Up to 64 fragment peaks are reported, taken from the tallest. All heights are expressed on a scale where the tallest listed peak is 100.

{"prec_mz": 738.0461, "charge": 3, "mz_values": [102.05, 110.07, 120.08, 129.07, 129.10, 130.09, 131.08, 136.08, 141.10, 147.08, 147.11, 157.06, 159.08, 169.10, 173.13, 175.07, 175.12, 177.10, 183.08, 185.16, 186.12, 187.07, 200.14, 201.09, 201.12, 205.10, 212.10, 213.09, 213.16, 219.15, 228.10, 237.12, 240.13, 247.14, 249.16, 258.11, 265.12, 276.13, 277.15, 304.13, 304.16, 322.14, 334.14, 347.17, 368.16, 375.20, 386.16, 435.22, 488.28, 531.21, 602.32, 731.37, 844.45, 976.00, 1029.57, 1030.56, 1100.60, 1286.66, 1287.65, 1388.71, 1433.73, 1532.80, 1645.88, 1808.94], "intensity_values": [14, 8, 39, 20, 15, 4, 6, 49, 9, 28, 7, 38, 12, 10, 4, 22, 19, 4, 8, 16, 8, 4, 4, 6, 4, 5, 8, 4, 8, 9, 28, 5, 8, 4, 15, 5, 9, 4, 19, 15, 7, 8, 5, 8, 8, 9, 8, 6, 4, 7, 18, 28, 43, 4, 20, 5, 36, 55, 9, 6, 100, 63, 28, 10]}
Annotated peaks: 175.12 = y1 +R | 304.16 = y2 +E | 375.20 = y3 +A | 488.28 = y4 +L | 602.32 = y5 +N | 731.37 = y6 +E | 844.45 = y7 +L | 1029.57 = y8 +K[Carbamidomethyl] | 1100.60 = y9 +A | 1286.66 = y11 +GE | 1433.73 = y12 +F | 1532.80 = y13 +V | 1645.88 = y14 +I | 1808.94 = y15 +Y | 159.08 = b2 +SA | 228.10 = b3-H2O | 386.16 = b5-H2O | 131.08 = a2 | 177.10 = internal-FG-CO | 183.08 = internal-EA-H2O | 185.16 = internal-IV-CO | 187.07 = internal-GE | 201.09 = internal-EA | 205.10 = internal-FG | 213.16 = internal-IV | 219.15 = internal-VF-CO | 237.12 = internal-TY-CO | 247.14 = internal-VF | 249.16 = internal-YI-CO | 258.11 = internal-GEA | 265.12 = internal-TY | 277.15 = internal-YI | 304.13 = internal-GTY-H2O | 322.14 = internal-GTY | 334.14 = internal-FGE | 435.22 = internal-GTYI | 102.05 = Imm-E | 120.08 = Imm-F | 136.08 = Imm-Y
Candidates, best first: {"SASGTYIVFGEAK[Carbamidomethyl]LENLAER": "90%"}
Modifications: carbamidomethylation on K13; Formula: C97H154N26O33; Bonds covered: 15 of 19; Protein match: Nascent polypeptide-associated complex subunit alpha (DASC09_053080, A0AAV5QST2); Observed mass: 2211.116 Da

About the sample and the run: The sample under study is from Saccharomycopsis capsularis. Conditions of this sample: strain: Y-17639; genotype: wild type; material: cells; medium: YM agar; time: 24 days; condition: sporulation. The protein sample was treated with trypsin for digestion. Measured on Q Exactive. Charge deconvolution was applied to those fragments whose charge was readable.